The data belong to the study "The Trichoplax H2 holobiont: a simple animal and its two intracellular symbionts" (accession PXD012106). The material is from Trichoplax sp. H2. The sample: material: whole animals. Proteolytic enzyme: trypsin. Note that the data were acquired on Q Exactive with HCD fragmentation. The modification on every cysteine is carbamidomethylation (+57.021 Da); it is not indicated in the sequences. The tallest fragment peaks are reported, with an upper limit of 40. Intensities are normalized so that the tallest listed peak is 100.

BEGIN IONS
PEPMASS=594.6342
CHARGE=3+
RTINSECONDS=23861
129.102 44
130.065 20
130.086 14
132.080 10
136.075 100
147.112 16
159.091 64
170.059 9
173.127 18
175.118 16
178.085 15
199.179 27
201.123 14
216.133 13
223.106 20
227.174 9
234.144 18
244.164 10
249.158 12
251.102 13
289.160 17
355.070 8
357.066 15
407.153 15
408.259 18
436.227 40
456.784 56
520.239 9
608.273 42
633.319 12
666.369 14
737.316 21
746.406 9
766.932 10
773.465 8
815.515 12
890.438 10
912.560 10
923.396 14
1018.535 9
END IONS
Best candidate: LINEYLLWEGDFGGR
Estimated confidence: very high
Modifications: none
Elemental formula: C83H120N20O24
Protein match: Elongation factor 1-gamma (TRIADDRAFT_63207, B3RJK0)
Protein positions: 423-437
Neutral mass: 1780.881 Da
Peaks accounted for: 136.08 [imm(Y)] | 159.09 [imm(W)] | 608.27 [y6] | 436.23 [y4] | 199.18 [a2] | 737.32 [y7] | 289.16 [y3] | 175.12 [y1] | 407.15 [internal NEY] | 923.40 [y8] | 633.32 [b5] | 227.17 [b2] | 520.24 [internal INEY] | 746.41 [b6]